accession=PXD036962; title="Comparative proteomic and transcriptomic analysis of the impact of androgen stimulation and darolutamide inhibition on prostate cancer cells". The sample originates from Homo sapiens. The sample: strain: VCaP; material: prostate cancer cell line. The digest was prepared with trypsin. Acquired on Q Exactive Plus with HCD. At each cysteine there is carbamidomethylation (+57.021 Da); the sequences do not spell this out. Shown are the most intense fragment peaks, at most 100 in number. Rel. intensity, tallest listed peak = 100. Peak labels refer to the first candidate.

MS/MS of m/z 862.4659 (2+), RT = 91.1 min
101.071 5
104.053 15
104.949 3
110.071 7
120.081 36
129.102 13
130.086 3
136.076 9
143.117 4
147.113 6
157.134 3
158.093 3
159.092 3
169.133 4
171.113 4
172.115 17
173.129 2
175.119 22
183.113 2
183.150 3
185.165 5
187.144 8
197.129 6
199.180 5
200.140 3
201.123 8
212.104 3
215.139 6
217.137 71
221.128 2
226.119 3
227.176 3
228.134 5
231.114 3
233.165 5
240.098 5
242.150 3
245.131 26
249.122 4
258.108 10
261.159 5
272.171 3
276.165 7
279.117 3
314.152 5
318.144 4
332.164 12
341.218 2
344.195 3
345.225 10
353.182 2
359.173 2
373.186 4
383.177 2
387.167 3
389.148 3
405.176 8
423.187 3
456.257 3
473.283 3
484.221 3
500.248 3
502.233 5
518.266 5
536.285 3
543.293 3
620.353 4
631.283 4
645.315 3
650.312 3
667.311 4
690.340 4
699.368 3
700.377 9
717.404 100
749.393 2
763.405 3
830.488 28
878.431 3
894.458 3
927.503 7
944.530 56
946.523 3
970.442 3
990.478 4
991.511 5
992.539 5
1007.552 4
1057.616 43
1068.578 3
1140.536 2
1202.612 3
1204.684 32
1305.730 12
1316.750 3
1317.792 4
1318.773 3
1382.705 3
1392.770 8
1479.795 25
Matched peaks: 175.119 y1 | 345.225 y3 | 473.283 y4 | 620.353 y5 | 717.404 y6 | 830.488 y7 | 944.530 y8 | 1057.616 y9 | 1204.684 y10 | 1305.730 y11 | 1392.770 y12 | 1479.795 y13 | 245.131 b2 | 332.164 b3 | 667.311 b6 | 158.093 y1-NH3 | 456.257 y4-NH3 | 700.377 y6-NH3 | 927.503 y8-NH3 | 314.152 b3-H2O | 502.233 b5-H2O | 217.137 a2 | 143.117 int(GI-CO) | 171.113 int(GI) | 173.129 int(IS-CO) | 183.113 int(IS-H2O) | 200.140 int(LN-CO) | 201.123 int(IS) | 221.128 int(TF-CO) | 228.134 int(LN) | 231.114 int(TF-H2O) | 233.165 int(FL-CO) | 249.122 int(TF) | 261.159 int(FL) | 341.218 int(LNL) | 373.186 int(PFQ) | 423.187 int(SSTF) | 543.293 int(PFQGI) | 101.071 immonium Q | 104.053 immonium M | 120.081 immonium F
Sequences that fit:
#1 MISSTFLNLPFQGIR (confidence 99%)
PTMs: none; Calculated monoisotopic mass: 1722.9127 Da; Explained intensity: 70%; From protein: Tudor domain-containing protein 1 (TDRD1, Q9BXT4); Species: Homo sapiens; Measured neutral mass: 1722.917 Da